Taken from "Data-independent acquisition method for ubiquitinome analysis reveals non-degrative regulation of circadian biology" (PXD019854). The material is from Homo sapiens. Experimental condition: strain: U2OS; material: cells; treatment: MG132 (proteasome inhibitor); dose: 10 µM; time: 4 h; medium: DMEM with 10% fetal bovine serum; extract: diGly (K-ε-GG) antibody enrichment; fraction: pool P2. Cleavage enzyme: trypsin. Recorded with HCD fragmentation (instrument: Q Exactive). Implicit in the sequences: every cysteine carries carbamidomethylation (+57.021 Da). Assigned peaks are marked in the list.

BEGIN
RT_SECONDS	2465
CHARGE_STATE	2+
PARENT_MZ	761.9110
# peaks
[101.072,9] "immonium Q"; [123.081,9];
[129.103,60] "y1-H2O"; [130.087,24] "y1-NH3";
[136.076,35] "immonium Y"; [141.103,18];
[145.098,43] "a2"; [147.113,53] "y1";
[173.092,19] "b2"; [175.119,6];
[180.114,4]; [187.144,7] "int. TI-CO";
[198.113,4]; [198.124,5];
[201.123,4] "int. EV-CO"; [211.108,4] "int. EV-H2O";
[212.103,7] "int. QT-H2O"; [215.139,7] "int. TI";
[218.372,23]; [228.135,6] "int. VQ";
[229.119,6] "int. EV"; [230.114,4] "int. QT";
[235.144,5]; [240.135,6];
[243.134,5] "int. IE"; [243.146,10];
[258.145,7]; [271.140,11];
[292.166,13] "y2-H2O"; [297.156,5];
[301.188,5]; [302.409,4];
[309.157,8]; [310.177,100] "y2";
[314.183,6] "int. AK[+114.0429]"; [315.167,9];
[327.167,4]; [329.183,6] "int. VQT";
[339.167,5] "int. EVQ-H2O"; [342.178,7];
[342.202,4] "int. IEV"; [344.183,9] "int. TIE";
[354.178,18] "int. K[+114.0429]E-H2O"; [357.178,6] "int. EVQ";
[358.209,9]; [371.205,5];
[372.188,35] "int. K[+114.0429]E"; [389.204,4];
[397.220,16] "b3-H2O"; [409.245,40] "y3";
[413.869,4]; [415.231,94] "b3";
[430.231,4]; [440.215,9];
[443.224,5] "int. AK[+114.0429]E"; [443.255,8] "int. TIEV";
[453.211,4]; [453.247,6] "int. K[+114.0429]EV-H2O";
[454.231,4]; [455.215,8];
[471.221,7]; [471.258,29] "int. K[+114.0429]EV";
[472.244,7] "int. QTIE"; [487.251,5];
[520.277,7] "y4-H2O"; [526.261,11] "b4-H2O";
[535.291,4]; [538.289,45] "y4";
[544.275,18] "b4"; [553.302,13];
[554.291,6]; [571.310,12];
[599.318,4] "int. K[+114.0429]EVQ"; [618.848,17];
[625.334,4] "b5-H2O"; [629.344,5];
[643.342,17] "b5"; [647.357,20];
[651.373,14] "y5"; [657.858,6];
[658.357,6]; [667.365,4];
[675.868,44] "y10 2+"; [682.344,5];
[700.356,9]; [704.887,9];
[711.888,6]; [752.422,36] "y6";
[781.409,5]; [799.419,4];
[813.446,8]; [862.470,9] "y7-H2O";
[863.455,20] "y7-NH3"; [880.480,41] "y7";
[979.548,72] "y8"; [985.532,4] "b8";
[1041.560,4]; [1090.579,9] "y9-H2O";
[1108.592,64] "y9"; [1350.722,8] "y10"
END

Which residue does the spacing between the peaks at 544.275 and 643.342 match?
The spacing comes out at 99.067. That corresponds to valine (V), residue mass 99.068.

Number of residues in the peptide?
It contains 12 residues.

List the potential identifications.
1) TAK[+114.0429]EVQTIEVYK 0.99